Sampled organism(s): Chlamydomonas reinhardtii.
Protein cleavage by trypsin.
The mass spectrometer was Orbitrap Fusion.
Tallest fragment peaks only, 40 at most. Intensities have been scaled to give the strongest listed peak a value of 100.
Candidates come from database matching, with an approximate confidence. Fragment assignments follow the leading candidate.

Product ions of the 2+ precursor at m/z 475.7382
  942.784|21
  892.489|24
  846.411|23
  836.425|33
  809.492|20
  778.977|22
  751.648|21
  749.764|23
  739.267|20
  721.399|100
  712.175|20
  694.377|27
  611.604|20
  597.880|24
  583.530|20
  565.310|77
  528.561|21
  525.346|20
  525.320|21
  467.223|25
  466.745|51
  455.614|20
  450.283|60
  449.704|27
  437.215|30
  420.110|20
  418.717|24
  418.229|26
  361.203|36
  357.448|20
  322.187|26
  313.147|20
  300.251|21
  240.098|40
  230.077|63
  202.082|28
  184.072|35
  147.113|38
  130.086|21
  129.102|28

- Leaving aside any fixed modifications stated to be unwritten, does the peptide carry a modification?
  No reportable modification.

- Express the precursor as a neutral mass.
  Take the m/z, subtract 1.00728, multiply what remains by 2, and you get 949.462 Da.

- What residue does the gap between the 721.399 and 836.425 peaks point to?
  With a residue mass of 115.027, aspartate (D) matches the gap of 115.026.

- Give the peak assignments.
  y1 +K (147.113); y3 +FR (450.283); y4 +D (565.310); y6 +GV (721.399); y6 2+ (361.203); y7 +D (836.425); y7 2+ (418.717); b2 +ND (230.077); y1-H2O (129.102); y1-NH3 (130.086); a2 (202.082); prec-NH3 2+ (467.223)

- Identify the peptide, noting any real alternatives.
  NDGVDFRK
Confidence in the match: almost certain

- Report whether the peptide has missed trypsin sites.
  missed=1; after R7.

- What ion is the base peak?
  That peak, m/z 721.399, is y6: the last 6 residues (GVDFRK), charge 1+.

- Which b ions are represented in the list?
  b2.

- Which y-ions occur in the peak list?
  y1, y3, y4, y6 and y7.